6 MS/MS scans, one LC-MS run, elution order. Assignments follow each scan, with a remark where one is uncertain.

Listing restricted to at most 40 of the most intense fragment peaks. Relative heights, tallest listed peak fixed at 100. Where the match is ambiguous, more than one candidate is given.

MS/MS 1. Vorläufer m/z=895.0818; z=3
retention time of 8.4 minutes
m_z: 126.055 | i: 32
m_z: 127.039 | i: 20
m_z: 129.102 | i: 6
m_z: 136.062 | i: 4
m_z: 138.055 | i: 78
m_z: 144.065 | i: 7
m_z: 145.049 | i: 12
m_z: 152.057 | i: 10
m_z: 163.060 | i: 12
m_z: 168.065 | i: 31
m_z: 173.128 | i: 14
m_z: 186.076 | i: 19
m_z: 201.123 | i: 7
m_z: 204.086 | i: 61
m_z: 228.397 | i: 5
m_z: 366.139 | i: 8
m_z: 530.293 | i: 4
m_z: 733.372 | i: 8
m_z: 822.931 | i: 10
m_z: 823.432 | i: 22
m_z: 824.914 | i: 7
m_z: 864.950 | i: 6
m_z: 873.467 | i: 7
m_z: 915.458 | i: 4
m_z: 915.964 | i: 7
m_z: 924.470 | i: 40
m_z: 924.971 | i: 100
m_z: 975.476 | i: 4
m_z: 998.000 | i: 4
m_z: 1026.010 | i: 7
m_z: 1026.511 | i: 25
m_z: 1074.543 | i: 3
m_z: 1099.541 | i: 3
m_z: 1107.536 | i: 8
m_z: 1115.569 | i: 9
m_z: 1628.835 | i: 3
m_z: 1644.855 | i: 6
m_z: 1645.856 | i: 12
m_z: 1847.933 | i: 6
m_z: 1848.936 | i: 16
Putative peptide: TVTESQKVNQPN(HexNAc2Hex3Fuc1)ATK - fairly high
Peak assignments: 129.10: y1-H2O | 138.06: HexNAc fragment | 144.07: HexNAc fragment | 168.07: HexNAc-2H2O | 173.13: a2 | 186.08: HexNAc-H2O | 201.12: b2 | 204.09: HexNAc | 366.14: HexHexNAc | 530.29: y5 | 822.93: Y0²⁺ | 873.47: b8 | 924.47: Y1²⁺ | 1026.01: Y2²⁺ | 1115.57: b10 | 1644.86: Y0 | 1645.86: Y0 iso1 | 1847.93: Y1

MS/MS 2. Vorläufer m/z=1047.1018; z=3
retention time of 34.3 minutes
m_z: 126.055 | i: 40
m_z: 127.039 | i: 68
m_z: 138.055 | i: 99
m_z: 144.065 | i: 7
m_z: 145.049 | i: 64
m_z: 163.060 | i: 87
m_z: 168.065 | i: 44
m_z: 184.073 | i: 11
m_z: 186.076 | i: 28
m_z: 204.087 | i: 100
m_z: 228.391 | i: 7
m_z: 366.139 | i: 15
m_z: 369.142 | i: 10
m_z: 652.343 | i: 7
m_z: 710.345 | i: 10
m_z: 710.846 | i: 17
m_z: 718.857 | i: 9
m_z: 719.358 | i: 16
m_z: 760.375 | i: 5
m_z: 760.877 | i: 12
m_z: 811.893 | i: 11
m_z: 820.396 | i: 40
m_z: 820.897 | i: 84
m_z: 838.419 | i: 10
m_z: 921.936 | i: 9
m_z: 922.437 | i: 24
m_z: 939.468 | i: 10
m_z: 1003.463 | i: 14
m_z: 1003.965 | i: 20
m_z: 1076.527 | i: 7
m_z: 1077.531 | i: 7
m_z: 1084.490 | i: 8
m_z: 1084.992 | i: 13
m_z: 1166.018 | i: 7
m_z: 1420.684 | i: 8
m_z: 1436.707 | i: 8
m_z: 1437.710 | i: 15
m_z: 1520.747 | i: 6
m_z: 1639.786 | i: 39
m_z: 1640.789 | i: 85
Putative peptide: VFN(HexNAc2Hex8)HTWTVNYR - fairly high
Peak assignments: 138.06: HexNAc fragment | 144.07: HexNAc fragment | 168.07: HexNAc-2H2O | 186.08: HexNAc-H2O | 204.09: HexNAc | 366.14: HexHexNAc | 652.34: y5 | 718.86: Y0²⁺ | 820.40: y6-H2O | 838.42: y6 | 921.94: Y2²⁺ | 922.44: y7-NH3 | 939.47: y7 | 1076.53: y8 | 1077.53: y8 iso1 | 1436.71: Y0 | 1639.79: Y1

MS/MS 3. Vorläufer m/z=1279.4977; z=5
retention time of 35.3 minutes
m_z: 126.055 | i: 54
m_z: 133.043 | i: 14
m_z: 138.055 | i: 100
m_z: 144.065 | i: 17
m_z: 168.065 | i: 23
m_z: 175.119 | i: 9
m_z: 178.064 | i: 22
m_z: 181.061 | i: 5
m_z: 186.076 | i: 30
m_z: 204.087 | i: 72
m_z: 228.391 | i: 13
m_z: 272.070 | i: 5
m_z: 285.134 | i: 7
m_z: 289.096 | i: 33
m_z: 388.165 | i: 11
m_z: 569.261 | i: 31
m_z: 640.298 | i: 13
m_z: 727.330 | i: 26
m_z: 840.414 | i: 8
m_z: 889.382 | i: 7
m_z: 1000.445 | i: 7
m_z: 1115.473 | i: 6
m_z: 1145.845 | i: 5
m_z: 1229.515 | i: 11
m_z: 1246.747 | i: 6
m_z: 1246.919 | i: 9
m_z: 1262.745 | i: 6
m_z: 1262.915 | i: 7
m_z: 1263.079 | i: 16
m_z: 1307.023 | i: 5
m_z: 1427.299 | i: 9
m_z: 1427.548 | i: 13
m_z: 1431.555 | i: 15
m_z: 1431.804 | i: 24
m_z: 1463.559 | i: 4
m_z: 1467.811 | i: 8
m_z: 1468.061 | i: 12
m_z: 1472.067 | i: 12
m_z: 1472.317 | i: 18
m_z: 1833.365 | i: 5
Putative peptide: none found

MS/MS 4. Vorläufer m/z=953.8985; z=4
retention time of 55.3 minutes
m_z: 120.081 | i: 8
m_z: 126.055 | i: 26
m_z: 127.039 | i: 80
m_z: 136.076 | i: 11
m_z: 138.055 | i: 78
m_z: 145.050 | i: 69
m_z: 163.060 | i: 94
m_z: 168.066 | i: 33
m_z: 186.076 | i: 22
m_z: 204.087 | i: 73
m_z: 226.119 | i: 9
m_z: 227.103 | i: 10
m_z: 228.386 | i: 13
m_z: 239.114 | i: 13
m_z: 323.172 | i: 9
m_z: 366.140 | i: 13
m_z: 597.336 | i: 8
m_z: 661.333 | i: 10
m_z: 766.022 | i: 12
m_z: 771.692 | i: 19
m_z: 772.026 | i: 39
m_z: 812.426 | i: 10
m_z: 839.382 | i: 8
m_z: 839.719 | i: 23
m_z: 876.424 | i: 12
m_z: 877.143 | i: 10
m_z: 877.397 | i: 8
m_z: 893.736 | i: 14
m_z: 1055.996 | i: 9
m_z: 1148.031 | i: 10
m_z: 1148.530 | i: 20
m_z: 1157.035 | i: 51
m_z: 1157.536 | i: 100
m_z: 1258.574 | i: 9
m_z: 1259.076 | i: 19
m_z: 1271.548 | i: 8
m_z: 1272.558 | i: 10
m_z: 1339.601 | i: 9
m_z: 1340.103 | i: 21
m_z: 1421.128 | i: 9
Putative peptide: unidentified

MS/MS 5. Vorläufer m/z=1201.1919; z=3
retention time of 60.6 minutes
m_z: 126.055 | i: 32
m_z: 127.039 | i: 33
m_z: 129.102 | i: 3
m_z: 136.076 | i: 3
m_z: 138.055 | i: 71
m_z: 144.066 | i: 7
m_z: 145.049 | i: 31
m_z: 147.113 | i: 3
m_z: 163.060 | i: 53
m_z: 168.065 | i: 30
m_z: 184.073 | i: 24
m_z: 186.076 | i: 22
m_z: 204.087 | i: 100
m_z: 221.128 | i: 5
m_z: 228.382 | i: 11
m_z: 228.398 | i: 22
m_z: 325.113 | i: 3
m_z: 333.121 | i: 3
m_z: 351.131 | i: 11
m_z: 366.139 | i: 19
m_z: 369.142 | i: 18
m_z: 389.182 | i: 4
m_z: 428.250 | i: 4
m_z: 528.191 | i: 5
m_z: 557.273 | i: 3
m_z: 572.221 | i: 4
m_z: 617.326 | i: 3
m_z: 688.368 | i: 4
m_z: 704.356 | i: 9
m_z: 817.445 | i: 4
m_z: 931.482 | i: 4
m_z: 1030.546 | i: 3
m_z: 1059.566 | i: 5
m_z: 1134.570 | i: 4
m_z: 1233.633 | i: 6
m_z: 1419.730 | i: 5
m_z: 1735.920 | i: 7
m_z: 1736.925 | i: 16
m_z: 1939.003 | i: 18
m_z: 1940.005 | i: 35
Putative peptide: TFSALSVVN(HexNAc2Hex9)LSNNEIK via the M+1 peak - fairly high
Peak assignments: 129.10: y1-H2O | 138.06: HexNAc fragment | 144.07: HexNAc fragment | 147.11: y1 | 168.07: HexNAc-2H2O | 186.08: HexNAc-H2O | 204.09: HexNAc | 221.13: a2 | 366.14: HexHexNAc | 389.18: b4-H2O | 528.19: Hex2HexNAc | 617.33: y5 | 688.37: b7-H2O | 704.36: y6 | 817.45: y7 | 931.48: y8 | 1030.55: y9 | 1233.63: b12 | 1735.92: Y0 | 1736.93: Y0 iso1 | 1939.00: Y1 | 1940.01: Y1 iso1

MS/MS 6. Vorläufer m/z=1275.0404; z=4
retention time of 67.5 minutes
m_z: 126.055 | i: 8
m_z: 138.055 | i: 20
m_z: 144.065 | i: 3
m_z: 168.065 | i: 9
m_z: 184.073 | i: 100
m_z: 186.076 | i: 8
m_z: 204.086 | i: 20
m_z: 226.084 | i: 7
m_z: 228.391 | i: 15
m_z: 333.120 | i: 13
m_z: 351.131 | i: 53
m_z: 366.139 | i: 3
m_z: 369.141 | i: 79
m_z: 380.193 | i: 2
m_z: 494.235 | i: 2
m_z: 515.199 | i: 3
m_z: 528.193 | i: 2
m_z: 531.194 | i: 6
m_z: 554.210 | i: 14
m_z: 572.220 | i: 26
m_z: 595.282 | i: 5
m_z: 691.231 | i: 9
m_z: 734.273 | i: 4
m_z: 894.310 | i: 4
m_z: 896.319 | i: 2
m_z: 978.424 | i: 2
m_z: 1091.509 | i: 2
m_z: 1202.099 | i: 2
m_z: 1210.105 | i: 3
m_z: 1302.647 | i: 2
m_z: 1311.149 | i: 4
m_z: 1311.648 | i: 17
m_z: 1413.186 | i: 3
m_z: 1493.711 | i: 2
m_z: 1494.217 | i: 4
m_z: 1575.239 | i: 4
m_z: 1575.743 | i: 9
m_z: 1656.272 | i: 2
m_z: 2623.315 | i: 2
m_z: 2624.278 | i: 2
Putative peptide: IEHNTPNGDISFGPVFN(HexNAc6Hex9)ATFLK via the M+2 peak - fairly high
Peak assignments: 138.06: HexNAc fragment | 144.07: HexNAc fragment | 168.07: HexNAc-2H2O | 186.08: HexNAc-H2O | 204.09: HexNAc | 366.14: HexHexNAc | 380.19: b3 | 494.24: b4 | 528.19: Hex2HexNAc | 595.28: b5 | 978.42: b9 | 1091.51: b10 | 1311.15: Y1²⁺ | 1311.65: Y1²⁺ iso1 | 1493.71: Y3²⁺ | 1494.22: Y3²⁺ iso1

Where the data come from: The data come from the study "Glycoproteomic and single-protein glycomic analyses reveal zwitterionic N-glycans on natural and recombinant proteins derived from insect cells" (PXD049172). Organisms in this study: Spodoptera frugiperda and Trichoplusia ni. The sample: strain: Sf9; material: whole cell lysate; medium: IPL-41 medium without additives; time: 4 days; extract: tryptic glycopeptides, IP-HILIC enriched; fraction: IP-HILIC fraction 35. The proteins underwent trypsin digestion. Spectrometer: Orbitrap Exploris 480.